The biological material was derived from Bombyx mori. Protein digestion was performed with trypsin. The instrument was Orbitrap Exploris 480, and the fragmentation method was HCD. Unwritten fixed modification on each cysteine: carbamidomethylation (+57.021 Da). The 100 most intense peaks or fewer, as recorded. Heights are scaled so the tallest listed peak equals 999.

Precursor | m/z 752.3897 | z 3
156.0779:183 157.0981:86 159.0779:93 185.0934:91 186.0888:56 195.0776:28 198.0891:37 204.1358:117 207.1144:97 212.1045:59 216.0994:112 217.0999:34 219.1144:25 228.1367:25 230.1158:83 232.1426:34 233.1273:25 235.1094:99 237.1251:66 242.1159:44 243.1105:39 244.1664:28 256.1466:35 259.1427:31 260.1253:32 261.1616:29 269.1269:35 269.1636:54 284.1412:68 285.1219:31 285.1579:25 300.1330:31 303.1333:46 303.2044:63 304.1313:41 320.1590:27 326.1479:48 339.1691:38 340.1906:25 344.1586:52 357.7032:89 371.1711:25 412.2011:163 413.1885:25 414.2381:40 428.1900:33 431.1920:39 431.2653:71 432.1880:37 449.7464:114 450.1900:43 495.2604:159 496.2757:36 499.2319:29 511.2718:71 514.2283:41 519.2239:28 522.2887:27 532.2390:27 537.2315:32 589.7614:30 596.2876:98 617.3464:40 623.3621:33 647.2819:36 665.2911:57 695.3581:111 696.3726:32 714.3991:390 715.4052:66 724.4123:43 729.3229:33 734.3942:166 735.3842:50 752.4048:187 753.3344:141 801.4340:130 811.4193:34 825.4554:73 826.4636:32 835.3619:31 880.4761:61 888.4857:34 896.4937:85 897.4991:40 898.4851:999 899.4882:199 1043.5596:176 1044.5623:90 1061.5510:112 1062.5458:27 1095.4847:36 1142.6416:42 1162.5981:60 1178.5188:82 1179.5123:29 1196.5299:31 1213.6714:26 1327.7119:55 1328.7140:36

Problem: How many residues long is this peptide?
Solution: Residue count: 21.

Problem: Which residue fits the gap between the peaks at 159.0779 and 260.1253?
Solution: The gap comes to 101.0474. The residue that fits is threonine (T), residue mass 101.0477.

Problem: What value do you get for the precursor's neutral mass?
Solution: 2254.147 Da, the result of (m/z minus 1.00728) times 3.

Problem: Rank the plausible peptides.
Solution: SATQGNQQINAVFATTKPEIH
ID confidence: 0.99

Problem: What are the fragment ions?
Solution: 156.0779 y1 | 159.0779 b2 | 242.1159 b3-H2O | 260.1253 b3 | 269.1636 y2 | 428.1900 b5-NH3 | 495.2604 y4 | 522.2887 y9++ | 623.3621 y5 | 724.4123 y6 | 825.4554 y7 | 826.4636 y7 M+1 | 896.4937 y8 | 897.4991 y8 M+1 | 1043.5596 y9 | 1044.5623 y9 M+1 | 1142.6416 y10 | 1213.6714 y11 | 1327.7119 y12 | 1328.7140 y12 M+1

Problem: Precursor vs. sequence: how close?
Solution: Taking 752.3853 as the calculated m/z, the error equals +5.8 ppm.

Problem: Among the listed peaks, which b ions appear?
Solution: b2 and b3.

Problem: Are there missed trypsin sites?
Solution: No.

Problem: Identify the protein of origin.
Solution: Vitellogenin (VG, Q27309), residues 1242 to 1262 (not unique: other genes encoding it, 1).